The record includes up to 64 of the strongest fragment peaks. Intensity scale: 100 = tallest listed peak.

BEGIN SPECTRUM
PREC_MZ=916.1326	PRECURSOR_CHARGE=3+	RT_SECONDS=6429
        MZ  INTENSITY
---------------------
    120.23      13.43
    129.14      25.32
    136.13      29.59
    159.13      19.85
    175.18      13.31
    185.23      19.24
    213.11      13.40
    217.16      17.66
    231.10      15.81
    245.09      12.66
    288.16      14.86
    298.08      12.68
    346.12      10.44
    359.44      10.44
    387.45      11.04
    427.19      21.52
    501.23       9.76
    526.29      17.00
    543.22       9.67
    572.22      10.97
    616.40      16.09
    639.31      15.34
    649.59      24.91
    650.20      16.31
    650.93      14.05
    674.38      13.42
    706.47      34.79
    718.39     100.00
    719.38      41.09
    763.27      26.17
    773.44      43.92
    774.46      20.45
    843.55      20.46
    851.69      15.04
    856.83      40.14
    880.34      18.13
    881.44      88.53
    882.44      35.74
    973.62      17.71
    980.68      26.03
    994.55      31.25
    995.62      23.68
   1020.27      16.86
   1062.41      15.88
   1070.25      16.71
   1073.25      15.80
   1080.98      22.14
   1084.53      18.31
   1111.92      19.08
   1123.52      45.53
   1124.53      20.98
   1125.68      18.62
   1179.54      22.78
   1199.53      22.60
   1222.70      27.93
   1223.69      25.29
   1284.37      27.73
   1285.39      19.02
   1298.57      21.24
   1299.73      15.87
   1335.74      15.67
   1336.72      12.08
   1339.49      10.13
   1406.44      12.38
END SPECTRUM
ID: MVAEEGGVPAEEVILVELYPNGFQR
Posterior probability: 0.99
Mods: none
Chemical formula: C123H192N30O39S
Monoisotopic mass: 2745.3684 Da
Organism: Mus musculus
Neutral mass: 2745.376 Da
Marked peaks: F immonium at 120.23, Y immonium at 136.13, y1 at 175.18, b2-H2O at 213.11, b2 at 231.10, b7 at 674.38, b14^2 at 706.47, y6 at 718.39, y6 iso1 at 719.38, b8 at 773.44, y7 at 881.44, y7 iso1 at 882.44, y8 at 994.55, y8 iso1 at 995.62, y9 at 1123.52, y9 iso1 at 1124.53, b12 at 1199.53, y10 or b23^2 at 1222.70, b13 at 1298.57, b13 iso1 at 1299.73, y11 at 1335.74, y11 iso1 at 1336.72

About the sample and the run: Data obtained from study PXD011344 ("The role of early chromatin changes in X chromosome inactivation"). The sample was obtained from Mus musculus. Proteolysis: trypsin. The peptide ions were fragmented by HCD; the mass spectrometer was Orbitrap Fusion. Fragment m/z values are accurate only to about 0.5.